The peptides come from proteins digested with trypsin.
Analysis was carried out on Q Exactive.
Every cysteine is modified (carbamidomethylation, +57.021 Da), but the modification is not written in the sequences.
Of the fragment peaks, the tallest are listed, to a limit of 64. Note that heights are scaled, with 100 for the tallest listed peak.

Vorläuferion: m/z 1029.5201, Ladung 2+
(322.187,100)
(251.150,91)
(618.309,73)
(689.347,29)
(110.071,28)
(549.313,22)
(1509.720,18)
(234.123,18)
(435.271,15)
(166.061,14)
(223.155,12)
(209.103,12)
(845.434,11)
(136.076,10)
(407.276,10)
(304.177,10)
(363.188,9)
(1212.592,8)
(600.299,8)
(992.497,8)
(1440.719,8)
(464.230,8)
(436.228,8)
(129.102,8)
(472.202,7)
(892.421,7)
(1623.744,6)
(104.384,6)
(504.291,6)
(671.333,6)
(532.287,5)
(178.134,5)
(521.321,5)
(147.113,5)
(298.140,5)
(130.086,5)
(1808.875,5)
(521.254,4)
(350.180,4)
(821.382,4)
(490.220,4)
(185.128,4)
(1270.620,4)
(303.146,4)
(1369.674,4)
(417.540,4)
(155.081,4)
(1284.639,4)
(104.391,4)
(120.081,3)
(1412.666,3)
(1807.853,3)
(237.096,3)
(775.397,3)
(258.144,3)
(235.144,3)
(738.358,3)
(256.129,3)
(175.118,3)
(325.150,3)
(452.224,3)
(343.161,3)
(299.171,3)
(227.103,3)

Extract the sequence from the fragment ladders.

The precursor at m/z 1029.5201 with charge 2+ has a neutral mass of 2057.026 Da.

From the C-terminus, the y series, with water plus one proton (19.018) as its origin:
y1 147.113: +128.095 = K
y3 363.188: +216.075 = a gap that may be D + T, or E + S (this step gives no order)
y4 464.230: +101.042 = T
y5 521.254: +57.024 = G
y6 618.309: +97.055 = P
y7 689.347: +71.038 = A
y? 845.434: +156.087 = a gap that may be R, or G + V (this step gives no order)
y? 992.497: +147.063 = F
y? 1212.592: +220.095 = a gap that may be G + Y (this step gives no order)
y? 1412.666: +200.074 = a gap that may be A + E (this step gives no order)
y? 1509.720: +97.054 = P
y? 1623.744: +114.024 = N
Delta mass, final y ion to intact peptide (MH+): 434.29 = a gap, not read here

From the N-terminus, the b series, with one proton (1.007) as its origin:
b2 251.150: +250.143 = a gap that may be H + L/I (this step gives no order)
b3 322.187: +71.037 = A
b4 435.271: +113.084 = L/I
b5 549.313: +114.042 = N
b7 775.397: +226.084 = a gap that may be E + P (this step gives no order)
b? 1270.620: +495.223 = a gap, not read here
b? 1369.674: +99.054 = V
b? 1440.719: +71.045 = A

b 775.397 plus y 1412.666 differs from the neutral mass plus two protons by 129.02 = E
b 775.397 plus y 1212.592 differs from the neutral mass plus two protons by 71.05 = A
b 1270.620 plus y 845.434 differs from the neutral mass plus two protons by 57.01 = G

That gives [250.143 Da]ALNPEA[220.095 Da]FGVAPGT[216.075 Da]K; these steps do not settle the rest. Read L as L or I.

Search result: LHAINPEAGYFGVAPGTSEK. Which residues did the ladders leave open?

- LH: calculated 250.143, observed 250.143
- GY: calculated 220.085, observed 220.095
- SE: calculated 216.075, observed 216.075
The whole peptide comes to 2057.022 Da, against 2057.026 measured.

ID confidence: 99%
Interpreted peaks: {"147.113": "y1 +K", "363.188": "y3 +SE", "464.230": "y4 +T", "521.254": "y5 +G", "618.309": "y6 +P", "689.347": "y7 +A", "845.434": "y9 +GV", "992.497": "y10 +F", "1212.592": "y12 +GY", "1412.666": "y14 +EA", "1509.720": "y15 +P", "1623.744": "y16 +N", "251.150": "b2 +LH", "322.187": "b3 +A", "435.271": "b4 +I", "549.313": "b5 +N", "775.397": "b7 +PE", "1270.620": "b12", "1369.674": "b13 +V", "1440.719": "b14 +A", "129.102": "y1-H2O", "130.086": "y1-NH3", "258.144": "y2-H2O", "600.299": "y6-H2O", "671.333": "y7-H2O", "304.177": "b3-H2O", "532.287": "b5-NH3", "223.155": "a2", "407.276": "a4", "521.321": "a5", "155.081": "PG internal", "185.128": "AI internal", "209.103": "HA internal", "227.103": "PE internal", "256.129": "PGT internal", "298.140": "PEA internal", "299.171": "AIN internal", "343.161": "PGTS internal", "436.228": "HAIN internal", "472.202": "PGTSE internal", "110.071": "imm. H", "120.081": "imm. F", "136.076": "imm. Y"}